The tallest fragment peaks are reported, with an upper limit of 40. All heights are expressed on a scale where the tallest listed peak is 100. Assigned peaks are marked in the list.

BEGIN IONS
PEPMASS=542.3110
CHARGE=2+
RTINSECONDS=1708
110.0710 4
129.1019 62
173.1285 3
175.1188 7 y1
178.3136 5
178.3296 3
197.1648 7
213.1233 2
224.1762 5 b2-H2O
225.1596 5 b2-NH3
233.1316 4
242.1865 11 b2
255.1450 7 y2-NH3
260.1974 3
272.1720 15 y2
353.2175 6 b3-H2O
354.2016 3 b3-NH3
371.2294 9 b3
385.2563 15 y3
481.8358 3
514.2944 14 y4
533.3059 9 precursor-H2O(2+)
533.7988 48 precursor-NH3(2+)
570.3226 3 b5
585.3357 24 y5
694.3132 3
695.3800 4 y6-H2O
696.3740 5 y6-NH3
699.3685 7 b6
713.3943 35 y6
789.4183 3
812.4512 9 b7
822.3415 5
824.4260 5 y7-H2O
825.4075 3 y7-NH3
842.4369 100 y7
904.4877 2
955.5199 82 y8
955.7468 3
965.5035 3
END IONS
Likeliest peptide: KLEQAELPR (confidence 99%)
PTMs: none; Molecular formula: C47H82N14O15; Precursor mass error: -0.9 ppm; Share of listed intensity explained: 79%; Bonds covered: 8 of 8; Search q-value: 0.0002; Observed mass: 1082.607 Da; Residues the ladder does not order: none

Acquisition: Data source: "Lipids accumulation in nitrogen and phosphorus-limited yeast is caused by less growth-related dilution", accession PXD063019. Species in the dataset: Yarrowia lipolytica and Rhodotorula toruloides. Recorded for this sample: strain: IFO0880; material: cells; method: label-free data-dependent acquisition, Orbitrap Fusion Lumos. Digestion enzyme: trypsin. For these spectra the fragmentation method was HCD.